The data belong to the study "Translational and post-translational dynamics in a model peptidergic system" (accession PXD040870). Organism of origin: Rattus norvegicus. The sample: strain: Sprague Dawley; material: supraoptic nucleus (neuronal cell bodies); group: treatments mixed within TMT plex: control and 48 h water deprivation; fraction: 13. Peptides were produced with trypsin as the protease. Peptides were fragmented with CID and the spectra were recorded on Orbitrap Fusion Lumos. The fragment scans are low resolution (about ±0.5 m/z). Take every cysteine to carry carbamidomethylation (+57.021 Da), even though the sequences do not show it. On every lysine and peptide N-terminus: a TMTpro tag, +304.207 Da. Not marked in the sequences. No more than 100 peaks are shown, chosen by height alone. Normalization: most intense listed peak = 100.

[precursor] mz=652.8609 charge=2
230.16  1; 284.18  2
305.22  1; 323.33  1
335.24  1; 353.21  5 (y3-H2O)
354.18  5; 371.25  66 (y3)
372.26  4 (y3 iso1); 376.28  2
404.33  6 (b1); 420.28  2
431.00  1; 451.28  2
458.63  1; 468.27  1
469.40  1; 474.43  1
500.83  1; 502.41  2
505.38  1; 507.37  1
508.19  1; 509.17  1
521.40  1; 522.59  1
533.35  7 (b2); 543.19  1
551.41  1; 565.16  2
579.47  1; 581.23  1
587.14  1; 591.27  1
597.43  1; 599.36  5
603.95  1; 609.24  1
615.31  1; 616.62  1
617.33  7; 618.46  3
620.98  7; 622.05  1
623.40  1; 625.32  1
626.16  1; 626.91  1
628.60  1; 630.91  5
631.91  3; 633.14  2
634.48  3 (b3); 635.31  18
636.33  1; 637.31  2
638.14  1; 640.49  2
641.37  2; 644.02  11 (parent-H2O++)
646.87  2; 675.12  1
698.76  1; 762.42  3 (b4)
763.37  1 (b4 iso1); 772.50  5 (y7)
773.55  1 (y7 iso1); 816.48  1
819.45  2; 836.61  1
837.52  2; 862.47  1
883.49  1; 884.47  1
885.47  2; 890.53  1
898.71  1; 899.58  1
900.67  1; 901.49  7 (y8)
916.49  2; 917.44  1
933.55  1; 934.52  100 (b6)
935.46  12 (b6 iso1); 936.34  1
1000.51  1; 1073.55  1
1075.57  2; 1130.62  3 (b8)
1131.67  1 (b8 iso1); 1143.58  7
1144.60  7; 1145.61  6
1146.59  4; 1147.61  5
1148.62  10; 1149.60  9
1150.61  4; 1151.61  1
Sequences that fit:
1) VETQGDPVR, 99%
Formula: C49[13C]7H94N14[15N]2O19
Calculated mass: 1303.7057 Da
Error: +1.2 ppm
Cleavages seen: 6 of 8
Source protein: Band 4.1-like protein 4A (Epb41l4a, A0A0G2JW20)
Position in protein: 605-613
Organism: Rattus norvegicus
Observed mass: 1303.707 Da